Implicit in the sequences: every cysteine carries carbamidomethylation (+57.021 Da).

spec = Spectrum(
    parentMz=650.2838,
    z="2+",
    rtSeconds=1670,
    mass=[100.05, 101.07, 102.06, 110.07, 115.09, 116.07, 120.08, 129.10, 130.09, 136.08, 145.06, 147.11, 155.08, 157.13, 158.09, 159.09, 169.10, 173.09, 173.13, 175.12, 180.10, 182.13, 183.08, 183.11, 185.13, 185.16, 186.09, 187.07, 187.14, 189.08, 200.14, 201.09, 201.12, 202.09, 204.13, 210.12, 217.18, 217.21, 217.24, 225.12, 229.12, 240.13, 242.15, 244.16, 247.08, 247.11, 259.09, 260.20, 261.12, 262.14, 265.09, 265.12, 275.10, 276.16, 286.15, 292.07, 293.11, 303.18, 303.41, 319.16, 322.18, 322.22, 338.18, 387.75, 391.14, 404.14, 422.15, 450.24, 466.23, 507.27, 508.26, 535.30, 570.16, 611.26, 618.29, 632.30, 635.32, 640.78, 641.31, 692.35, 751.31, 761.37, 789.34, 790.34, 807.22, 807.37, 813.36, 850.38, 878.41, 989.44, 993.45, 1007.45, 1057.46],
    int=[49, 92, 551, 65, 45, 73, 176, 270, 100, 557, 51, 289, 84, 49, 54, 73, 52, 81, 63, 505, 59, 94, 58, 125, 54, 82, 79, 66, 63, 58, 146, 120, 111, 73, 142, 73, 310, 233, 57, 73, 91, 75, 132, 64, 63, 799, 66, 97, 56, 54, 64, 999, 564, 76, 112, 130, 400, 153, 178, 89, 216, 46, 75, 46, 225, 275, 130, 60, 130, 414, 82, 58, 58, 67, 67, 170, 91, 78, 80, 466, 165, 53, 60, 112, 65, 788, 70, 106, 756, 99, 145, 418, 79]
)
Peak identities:
y1	175.12
y2	303.18
y3	450.24
y4	507.27
y5	635.32
y6	692.35
y7	807.37
y8	878.41
y9	1007.45
b2	293.11
b3	422.15
y1-NH3	158.09
y2-NH3	286.15
y5-NH3	618.29
y7-NH3	790.34
y9-H2O	989.44
b2-H2O	275.10
b3-H2O	404.14
a1	102.06
a2	265.12
int(EA-CO)	173.09
int(EA-H2O)	183.08
int(GQ)	186.09
int(AN[Deamidated])	187.07
int(EA)	201.09
immonium Q	101.07
immonium F	120.08
immonium Y	136.08
Leading candidate: EYEAN[Deamidated]GQGFQR
Certainty: secure
Alternatives: none found
Modifications: deamidation on N5
Elemental formula: C55H78N16O21
Precursor mass error: +0.2 ppm
Explained intensity: 54%
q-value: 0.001
Measured neutral mass: 1298.553 Da
Residues whose order the peaks leave open: E1-Y2

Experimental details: Protease used: trypsin. The experiment used HCD for fragmentation.